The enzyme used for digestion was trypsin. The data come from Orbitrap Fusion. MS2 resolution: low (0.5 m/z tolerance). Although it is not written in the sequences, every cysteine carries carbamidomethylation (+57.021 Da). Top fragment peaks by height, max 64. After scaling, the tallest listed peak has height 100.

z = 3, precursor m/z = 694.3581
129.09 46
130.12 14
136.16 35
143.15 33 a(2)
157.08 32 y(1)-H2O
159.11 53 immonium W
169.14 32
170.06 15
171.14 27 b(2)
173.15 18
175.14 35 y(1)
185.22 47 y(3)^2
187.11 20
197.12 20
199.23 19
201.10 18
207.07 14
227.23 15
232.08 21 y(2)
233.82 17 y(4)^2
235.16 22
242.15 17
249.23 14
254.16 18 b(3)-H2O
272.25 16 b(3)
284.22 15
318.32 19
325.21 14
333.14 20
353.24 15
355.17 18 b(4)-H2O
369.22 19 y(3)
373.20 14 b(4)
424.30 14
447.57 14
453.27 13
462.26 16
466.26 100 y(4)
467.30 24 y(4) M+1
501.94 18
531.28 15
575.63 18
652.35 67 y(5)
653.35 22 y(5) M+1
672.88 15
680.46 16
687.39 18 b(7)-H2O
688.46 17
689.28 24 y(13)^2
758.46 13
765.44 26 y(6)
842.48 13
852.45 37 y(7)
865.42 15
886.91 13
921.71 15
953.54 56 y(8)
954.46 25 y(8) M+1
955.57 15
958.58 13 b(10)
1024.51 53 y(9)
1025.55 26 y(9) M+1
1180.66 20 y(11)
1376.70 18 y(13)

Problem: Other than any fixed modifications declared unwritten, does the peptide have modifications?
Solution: Yes. To be listed: oxidation on M5.

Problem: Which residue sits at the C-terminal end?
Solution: R = arginine.

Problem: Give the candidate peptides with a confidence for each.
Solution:
#1 GLTTM(ox)NAPVGVATSIWPHGR (secure, 99%)

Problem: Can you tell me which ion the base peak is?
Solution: The signal at m/z 466.26 is annotated y(4): the last 4 residues (PHGR), charge 1+.